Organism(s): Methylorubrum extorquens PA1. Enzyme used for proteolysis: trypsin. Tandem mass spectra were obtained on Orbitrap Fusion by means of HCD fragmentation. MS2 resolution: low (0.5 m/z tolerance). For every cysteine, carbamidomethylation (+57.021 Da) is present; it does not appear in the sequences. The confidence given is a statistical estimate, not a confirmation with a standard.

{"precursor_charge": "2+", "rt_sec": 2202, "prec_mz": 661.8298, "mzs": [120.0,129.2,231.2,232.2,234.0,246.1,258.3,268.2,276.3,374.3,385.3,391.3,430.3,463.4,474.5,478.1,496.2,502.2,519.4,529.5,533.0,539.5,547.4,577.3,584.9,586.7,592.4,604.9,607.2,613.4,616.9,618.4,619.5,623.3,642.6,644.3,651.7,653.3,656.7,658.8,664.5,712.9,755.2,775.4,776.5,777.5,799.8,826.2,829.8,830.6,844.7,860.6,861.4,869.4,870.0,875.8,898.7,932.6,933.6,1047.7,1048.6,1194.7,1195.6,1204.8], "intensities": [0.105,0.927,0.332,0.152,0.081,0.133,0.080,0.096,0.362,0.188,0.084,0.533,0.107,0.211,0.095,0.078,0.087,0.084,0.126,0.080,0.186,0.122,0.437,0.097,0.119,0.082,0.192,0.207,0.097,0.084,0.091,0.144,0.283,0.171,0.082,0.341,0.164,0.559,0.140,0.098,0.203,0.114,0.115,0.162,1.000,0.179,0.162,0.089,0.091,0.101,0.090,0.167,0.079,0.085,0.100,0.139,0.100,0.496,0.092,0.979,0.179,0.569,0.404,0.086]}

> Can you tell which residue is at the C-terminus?
Arginine, symbol R.

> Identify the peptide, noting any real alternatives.
KFDGVLAECAGR
Conf.: secure, 99%
Close rivals: none

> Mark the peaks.
b2-H2O 258.3
b2 276.3
b3-NH3 374.3
b3 391.3
b4-H2O 430.3
y4 463.4
a5 519.4
b5 547.4
y5 592.4
y7 776.5
y7 isotope 777.5
b8 860.6
b8 isotope 861.4
y9 932.6
y9 isotope 933.6
y10 1047.7
y10 isotope 1048.6
y11 1194.7
y11 isotope 1195.6

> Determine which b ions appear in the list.
b2, b3, b5 and b8.

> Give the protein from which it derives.
Arginine biosynthesis bifunctional protein ArgJ (argJ, B7KZ22), residues 134 to 145.